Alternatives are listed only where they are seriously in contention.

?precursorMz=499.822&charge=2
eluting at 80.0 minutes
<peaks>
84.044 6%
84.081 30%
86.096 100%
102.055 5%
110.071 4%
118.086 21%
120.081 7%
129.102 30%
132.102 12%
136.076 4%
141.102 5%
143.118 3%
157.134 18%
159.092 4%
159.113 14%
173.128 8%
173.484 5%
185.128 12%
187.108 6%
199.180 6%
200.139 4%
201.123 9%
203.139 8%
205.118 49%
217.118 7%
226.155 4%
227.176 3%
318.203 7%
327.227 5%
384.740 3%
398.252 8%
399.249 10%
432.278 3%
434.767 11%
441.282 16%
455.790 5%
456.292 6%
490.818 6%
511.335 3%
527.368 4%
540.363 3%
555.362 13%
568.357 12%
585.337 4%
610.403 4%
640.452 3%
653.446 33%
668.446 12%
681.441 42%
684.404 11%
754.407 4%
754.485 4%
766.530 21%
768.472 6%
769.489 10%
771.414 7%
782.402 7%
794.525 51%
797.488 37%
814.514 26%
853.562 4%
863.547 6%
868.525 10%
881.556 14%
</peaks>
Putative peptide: ALGRLGILSV
Chance of being right: 99%
Molecular formula: C45H83N13O12 | Matched intensity: 67% | Bond coverage: 7 of 9 | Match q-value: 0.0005 | Protein: Rho guanine nucleotide exchange factor TIAM2 (TIAM2, Q8IVF5)
Peak identities: imm(L/I) at 86.096; b8 at 794.525; y2 at 205.118; b7 at 681.441; y8-NH3 at 797.488; a7 at 653.446; y8 at 814.514; y1 at 118.086; a8 at 766.530; a2 at 157.134; b9++ at 441.282; b9 at 881.556; b6 at 568.357; b2 at 185.128; y8-NH3++ at 399.249; LS internal at 201.123; LS-CO internal at 173.128; b4 at 398.252; y3 at 318.203; b9-H2O at 863.547; prec-H2O++ at 490.818; IL-CO internal at 199.180; y2-H2O at 187.108; y9-NH3++ 13C at 456.292; y9-NH3++ at 455.790; a9 at 853.562; IL internal at 227.176; b5 at 511.335; a6 at 540.363; b9-H2O++ at 432.278

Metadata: The sample was sourced from Homo sapiens. Sample details: run type: fraction series; strain: SK-N-MC expressing HLA-A*02:01; material: cells; health: Ewing sarcoma; treatment: interferon gamma; dose: 100 IU/mL; time: 24 h; extract: HLA class I peptides (bb7.2 immunoprecipitation); fraction: 10. These peptides were analyzed without prior protease digestion. Spectra from Orbitrap Fusion, fragmentation method HCD.